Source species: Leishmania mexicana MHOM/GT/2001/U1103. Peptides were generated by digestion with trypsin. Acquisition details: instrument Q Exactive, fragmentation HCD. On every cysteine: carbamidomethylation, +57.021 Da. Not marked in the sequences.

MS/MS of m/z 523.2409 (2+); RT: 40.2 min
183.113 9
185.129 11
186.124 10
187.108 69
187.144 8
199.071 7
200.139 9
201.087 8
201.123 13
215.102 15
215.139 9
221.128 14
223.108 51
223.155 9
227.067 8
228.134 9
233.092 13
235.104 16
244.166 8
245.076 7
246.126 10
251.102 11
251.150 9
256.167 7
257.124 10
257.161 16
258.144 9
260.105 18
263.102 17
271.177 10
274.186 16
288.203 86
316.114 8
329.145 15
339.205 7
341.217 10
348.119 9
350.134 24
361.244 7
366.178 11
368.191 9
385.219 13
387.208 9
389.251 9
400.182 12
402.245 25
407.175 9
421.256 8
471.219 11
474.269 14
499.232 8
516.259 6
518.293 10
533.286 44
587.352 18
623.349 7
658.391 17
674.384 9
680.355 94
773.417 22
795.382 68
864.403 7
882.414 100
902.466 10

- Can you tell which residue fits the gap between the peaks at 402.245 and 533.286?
  Here the gap is 131.041, a match for methionine (M) with its residue mass of 131.040.

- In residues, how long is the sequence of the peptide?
  Length: 8 residues.

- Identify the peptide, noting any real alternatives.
  YSDFMQVR (99%)

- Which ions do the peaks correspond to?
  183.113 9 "?"
185.129 11 "?"
186.124 10 "?"
187.108 69 "?"
187.144 8 "?"
199.071 7 "?"
200.139 9 "internal-QV-CO"
201.087 8 "?"
201.123 13 "?"
215.102 15 "?"
215.139 9 "?"
221.128 14 "?"
223.108 51 "a2"
223.155 9 "?"
227.067 8 "?"
228.134 9 "internal-QV"
233.092 13 "b2-H2O"
235.104 16 "?"
244.166 8 "?"
245.076 7 "?"
246.126 10 "?"
251.102 11 "b2"
251.150 9 "?"
256.167 7 "?"
257.124 10 "?"
257.161 16 "y2-NH3"
258.144 9 "?"
260.105 18 "internal-MQ"
263.102 17 "internal-DF"
271.177 10 "?"
274.186 16 "y2"
288.203 86 "?"
316.114 8 "?"
329.145 15 "?"
339.205 7 "?"
341.217 10 "?"
348.119 9 "b3-H2O"
350.134 24 "internal-SDF"
361.244 7 "?"
366.178 11 "?"
368.191 9 "?"
385.219 13 "y3-NH3"
387.208 9 "?"
389.251 9 "?"
400.182 12 "?"
402.245 25 "y3"
407.175 9 "internal-FMQ"
421.256 8 "?"
471.219 11 "?"
474.269 14 "?"
499.232 8 "?"
516.259 6 "y4-NH3"
518.293 10 "?"
533.286 44 "y4"
587.352 18 "?"
623.349 7 "?"
658.391 17 "?"
674.384 9 "?"
680.355 94 "y5"
773.417 22 "?"
795.382 68 "y6"
864.403 7 "y7-H2O"
882.414 100 "y7"
902.466 10 "?"

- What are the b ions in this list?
  b2.